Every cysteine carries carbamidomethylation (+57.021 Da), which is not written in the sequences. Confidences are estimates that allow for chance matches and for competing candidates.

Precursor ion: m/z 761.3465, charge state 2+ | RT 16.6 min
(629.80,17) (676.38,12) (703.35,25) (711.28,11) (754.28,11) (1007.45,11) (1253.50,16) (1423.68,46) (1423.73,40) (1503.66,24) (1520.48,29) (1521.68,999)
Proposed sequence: LRPPPDNQDAY(+79.97)R 0.60
Identified fragments: 676.38 is b6; 1521.68 is prec

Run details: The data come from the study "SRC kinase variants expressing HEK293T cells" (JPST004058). Sample: Homo sapiens. Sample conditions: strain: HEK293T; material: cell lysate; extract: TiO2 phosphopeptide enrichment. enzyme=trypsin.